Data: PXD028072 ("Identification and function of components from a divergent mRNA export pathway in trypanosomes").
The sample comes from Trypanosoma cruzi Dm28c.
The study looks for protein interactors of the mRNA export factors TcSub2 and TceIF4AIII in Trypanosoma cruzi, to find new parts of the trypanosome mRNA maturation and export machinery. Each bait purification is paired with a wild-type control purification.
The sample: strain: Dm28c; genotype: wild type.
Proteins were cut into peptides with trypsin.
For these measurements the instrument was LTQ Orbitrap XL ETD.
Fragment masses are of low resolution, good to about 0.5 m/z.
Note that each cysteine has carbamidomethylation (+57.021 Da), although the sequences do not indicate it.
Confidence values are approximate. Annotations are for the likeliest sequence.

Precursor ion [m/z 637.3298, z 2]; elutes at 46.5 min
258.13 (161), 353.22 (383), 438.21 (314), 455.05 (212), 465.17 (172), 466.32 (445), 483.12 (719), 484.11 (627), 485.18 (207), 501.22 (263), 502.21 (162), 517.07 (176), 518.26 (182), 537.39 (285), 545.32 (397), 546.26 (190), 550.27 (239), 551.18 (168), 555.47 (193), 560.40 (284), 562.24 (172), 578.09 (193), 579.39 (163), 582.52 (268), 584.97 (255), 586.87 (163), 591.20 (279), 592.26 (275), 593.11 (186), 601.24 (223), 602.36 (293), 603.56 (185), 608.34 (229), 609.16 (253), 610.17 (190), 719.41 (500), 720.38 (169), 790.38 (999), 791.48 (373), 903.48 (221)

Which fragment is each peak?
- 258.13: b2
- 353.22: b3-H2O
- 466.32: b4-H2O
- 537.39: b5-H2O
- 545.32: y4
- 546.26: y4 iso1
- 719.41: y6
- 720.38: y6 iso1
- 790.38: y7
- 791.48: y7 iso1
- 903.48: y8

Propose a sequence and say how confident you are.
EQLIASSPWSR, confident, 99%

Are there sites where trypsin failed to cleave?
No site was missed.

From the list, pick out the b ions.
b2.

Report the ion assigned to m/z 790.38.
The peak at m/z 790.38 belongs to y7, i.e. the last 7 residues (ASSPWSR), charge 1+.